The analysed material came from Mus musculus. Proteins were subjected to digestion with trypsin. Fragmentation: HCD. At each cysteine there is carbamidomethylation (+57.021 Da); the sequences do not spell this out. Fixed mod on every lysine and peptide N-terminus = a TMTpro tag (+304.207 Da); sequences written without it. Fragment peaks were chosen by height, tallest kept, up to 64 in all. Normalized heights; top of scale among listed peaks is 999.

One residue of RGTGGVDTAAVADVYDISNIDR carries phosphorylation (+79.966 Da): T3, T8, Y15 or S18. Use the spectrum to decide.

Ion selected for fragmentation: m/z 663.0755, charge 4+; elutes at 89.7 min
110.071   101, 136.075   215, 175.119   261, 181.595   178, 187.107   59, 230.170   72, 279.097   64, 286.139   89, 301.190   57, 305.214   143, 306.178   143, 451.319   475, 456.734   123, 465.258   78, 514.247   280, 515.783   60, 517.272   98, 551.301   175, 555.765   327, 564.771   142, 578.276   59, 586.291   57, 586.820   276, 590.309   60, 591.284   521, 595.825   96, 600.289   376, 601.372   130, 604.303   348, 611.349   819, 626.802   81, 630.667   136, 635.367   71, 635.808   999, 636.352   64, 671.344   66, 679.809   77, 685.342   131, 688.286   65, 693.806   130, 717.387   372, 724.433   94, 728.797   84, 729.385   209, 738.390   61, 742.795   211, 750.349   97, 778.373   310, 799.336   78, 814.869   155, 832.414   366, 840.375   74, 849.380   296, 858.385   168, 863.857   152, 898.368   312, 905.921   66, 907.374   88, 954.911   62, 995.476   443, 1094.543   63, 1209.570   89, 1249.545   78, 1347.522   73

Placement on T3 fits b(6) 2+ at 456.734 and b(7) 2+ at 514.247; placement on T8 does not. b(9) 2+ at 600.289, b(10) 2+ at 635.808 and y(8) at 995.476 can be matched with the modification on T3, but not with it on Y15. Supporting ion data: b(9) 2+ at 600.289, b(10) 2+ at 635.808 and y(8) at 995.476. Fit: T3, not S18. Modified at T3: RGT[+79.9663]GGVDTAAVADVYDISNIDR.

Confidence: 99%
Fragment matches: Imm-Y at 136.075, y(1) at 175.119, internal YD at 279.097, internal VAD at 286.139, b(3)-H3PO4 2+ at 301.190, tag ion at 305.214, b(6) 2+ at 456.734, b(7)-H3PO4 2+ at 465.258, b(7) 2+ at 514.247, b(8)-H3PO4 2+ at 515.783, y(4) at 517.272, b(9)-H3PO4 2+ at 551.301, b(8)-H2O 2+ at 555.765, b(8) 2+ at 564.771, y(5)-H2O at 586.291, b(10)-H3PO4 2+ at 586.820, b(9)-H2O 2+ at 591.284, b(9) 2+ at 600.289, b(3)-H3PO4 at 601.372, y(5) at 604.303, b(10)-H2O 2+ at 626.802, b(10) 2+ at 635.808, b(11)-H3PO4 2+ at 636.352, b(11) 2+ at 685.342, y(6) at 717.387, b(13)-H3PO4 2+ at 729.385, b(13) 2+ at 778.373, y(7) at 832.414, y(8) at 995.476, y(9) at 1094.543, y(10) at 1209.570